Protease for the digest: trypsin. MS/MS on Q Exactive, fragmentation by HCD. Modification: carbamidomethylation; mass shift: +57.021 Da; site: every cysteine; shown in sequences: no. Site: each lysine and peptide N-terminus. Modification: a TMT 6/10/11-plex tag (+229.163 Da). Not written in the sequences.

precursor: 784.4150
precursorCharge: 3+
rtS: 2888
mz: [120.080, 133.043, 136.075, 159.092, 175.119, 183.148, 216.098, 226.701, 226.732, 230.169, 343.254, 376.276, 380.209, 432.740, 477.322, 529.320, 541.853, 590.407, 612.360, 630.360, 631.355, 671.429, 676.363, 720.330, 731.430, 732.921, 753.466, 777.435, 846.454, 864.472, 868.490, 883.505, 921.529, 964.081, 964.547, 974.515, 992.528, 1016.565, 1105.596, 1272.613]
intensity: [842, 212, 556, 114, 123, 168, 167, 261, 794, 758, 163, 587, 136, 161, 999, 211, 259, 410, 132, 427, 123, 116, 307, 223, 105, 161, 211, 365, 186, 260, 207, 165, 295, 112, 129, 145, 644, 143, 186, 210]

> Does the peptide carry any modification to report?
No, nothing to report.

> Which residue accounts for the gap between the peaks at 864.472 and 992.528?
A difference of 128.056 is observed; it matches glutamine (Q), residue mass 128.059.

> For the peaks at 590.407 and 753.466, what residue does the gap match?
The gap comes to 163.059. The residue that fits is tyrosine (Y), residue mass 163.063.

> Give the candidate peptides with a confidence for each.
GLETFSQLCAFDYITK
Certainty: very high, 99%

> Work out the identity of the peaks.
| m/z | ion |
|---|---|
| 376.276 | y1 |
| 477.322 | y2 |
| 590.407 | y3 |
| 753.466 | y4 |
| 868.490 | y5 |
| 529.320 | b3 |
| 630.360 | b4 |
| 777.435 | b5 |
| 864.472 | b6 |
| 992.528 | b7 |
| 1105.596 | b8 |
| 612.360 | b4-H2O |
| 846.454 | b6-H2O |
| 974.515 | b7-H2O |
| 216.098 | internal-SQ |
| 120.080 | immonium F |
| 133.043 | immonium C(cam) |
| 136.075 | immonium Y |
| 230.169 | cleaved tag |
| 631.355 | b4 iso1 |